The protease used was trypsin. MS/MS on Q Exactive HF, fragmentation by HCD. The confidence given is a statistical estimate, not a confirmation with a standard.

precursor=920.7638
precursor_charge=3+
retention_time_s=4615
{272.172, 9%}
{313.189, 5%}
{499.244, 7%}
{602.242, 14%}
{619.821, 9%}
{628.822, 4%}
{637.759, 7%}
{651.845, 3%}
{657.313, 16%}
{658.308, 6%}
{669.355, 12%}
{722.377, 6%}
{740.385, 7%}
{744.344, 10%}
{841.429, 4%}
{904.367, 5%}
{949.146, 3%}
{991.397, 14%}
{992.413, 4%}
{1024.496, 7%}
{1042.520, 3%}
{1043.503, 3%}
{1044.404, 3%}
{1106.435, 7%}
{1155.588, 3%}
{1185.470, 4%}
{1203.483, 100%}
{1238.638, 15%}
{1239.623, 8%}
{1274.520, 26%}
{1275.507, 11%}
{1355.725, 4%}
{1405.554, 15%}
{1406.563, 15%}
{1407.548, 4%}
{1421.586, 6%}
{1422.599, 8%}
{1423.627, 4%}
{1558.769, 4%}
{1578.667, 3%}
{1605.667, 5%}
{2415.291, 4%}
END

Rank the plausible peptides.
QIASGPSVTGGSITVMAPDSC[+57.0215]SPC[+57.0215]QPR
Conf.: very high, 99%

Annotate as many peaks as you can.
  272.172 y2
  313.189 b3
  602.242 y10^2+
  637.759 y11^2+
  657.313 y5
  722.377 b8-H2O
  740.385 b8
  744.344 y6
  841.429 b9
  904.367 y7
  991.397 y8
  1024.496 b12-H2O
  1042.520 b12
  1106.435 y9
  1155.588 b13
  1185.470 y10-H2O
  1203.483 y10
  1238.638 b14-H2O
  1239.623 b14-NH3
  1274.520 y11
  1355.725 b15
  1405.554 y12
  1406.563 y12 M+1
  1605.667 y14

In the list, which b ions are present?
b3, b8, b9, b12, b13 and b15.

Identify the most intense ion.
Ion y10 is the peak at m/z 1203.483: the last 10 residues (PDSCSPCQPR), charge 1+.